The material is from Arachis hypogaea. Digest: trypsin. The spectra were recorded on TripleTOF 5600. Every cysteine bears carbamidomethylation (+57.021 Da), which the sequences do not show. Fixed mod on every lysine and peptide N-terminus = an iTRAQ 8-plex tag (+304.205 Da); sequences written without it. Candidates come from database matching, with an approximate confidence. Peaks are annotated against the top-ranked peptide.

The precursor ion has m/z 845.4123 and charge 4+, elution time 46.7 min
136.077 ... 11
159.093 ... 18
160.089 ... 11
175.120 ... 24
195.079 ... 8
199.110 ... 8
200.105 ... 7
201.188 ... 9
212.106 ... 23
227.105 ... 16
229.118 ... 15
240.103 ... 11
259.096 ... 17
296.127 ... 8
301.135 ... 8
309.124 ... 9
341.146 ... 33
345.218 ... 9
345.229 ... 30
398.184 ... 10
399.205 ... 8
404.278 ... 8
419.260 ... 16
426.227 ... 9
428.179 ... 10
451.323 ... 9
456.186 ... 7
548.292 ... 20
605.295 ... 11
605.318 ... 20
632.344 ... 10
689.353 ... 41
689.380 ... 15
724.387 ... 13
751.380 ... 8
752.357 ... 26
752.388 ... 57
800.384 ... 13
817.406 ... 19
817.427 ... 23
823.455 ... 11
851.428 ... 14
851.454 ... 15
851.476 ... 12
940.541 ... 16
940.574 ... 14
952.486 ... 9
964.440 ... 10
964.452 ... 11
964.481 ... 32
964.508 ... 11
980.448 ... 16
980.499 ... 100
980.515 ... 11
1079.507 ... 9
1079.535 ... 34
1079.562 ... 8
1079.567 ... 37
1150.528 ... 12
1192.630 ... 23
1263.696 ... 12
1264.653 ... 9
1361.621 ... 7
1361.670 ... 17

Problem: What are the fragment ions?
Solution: 980.499 is b6, 752.388 is b4, 689.353 is y7, 1079.567 is b7, 341.146 is internal PEN, 964.481 is y9, 345.229 is y3, 175.120 is y1, 1192.630 is b8, 817.427 is y8, 605.318 is b3, 548.292 is b2, 159.093 is immonium W, 1361.670 is y12, 419.260 is b1, 851.454 is b5, 229.118 is internal VE, 800.384 is y8-NH3, 1263.696 is b9, 632.344 is y6, 398.184 is internal PNW, 428.179 is internal SPEN, 200.105 is internal AQ

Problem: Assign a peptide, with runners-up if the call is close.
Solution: NEGFVEVLAAQQSPENPNWFQGTADAVR (confidence 0.99)

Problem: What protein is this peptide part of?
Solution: Glucose-1-phosphate adenylyltransferase (Ahy_B07g088868, A0A444YFQ5), residues 168 to 195; the same sequence is also encoded elsewhere (other genes: 1).

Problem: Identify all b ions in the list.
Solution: b1, b2, b3, b4, b5, b6, b7, b8 and b9.

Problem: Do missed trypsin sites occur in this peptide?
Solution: No missed cleavages.

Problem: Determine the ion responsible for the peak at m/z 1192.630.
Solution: The identity of the m/z 1192.630 peak is b8: the first 8 residues (NEGFVEVL), charge 1+.